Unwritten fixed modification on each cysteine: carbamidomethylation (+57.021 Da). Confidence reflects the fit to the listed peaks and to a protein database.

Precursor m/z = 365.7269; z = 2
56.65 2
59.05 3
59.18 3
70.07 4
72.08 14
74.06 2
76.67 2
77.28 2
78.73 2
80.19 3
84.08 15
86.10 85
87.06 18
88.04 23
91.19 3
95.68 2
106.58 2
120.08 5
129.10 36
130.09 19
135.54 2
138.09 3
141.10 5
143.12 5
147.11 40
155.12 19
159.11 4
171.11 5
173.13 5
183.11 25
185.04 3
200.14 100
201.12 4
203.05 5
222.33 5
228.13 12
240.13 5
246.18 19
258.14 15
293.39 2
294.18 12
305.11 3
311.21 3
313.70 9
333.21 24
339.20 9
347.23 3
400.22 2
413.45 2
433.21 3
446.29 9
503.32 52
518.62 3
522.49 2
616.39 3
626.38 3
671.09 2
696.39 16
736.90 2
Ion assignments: y1+ +K (147.11), y2+ +V (246.18), y3+ +S (333.21), y4+ +L (446.29), y5+ +G (503.32), y6+ +L (616.39), b2+ +NL (228.13), y1-H2O+ (129.10), y1-NH3+ (130.09), a1+ (87.06), a2+ (200.14), internal LG-CO (143.12), internal LG (171.11), internal LS-CO (173.13), internal LS-H2O (183.11), internal LS (201.12), internal GLS-H2O (240.13), internal GLS (258.14), immonium V (72.08), immonium K-NH3 (84.08), immonium L/I (86.10)
Peptide: NLGLSVK (confidence 99%)
Modified residues: none; Formula: C32H59N9O10; Theoretical neutral mass: 729.4385 Da; Matched intensity: 74%; Cleavages seen: 6 of 6; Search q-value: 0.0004; Order not fixed by the main ion series: none

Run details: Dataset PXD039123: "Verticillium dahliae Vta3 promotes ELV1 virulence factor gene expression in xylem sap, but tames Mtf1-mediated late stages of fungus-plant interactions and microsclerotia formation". Sampled organism(s): Verticillium dahliae JR2. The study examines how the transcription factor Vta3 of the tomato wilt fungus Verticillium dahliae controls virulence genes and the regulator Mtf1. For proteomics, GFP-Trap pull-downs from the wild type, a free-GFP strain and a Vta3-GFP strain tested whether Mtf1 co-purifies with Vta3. Sample details: strain: JR2; material: mycelium; medium: potato dextrose medium; time: 5 days growth; extract: GFP-Trap pull-down eluate. Enzymatic digestion was performed using trypsin. The data come from Q Exactive HF. Note that fragments of known charge are reported as if singly charged.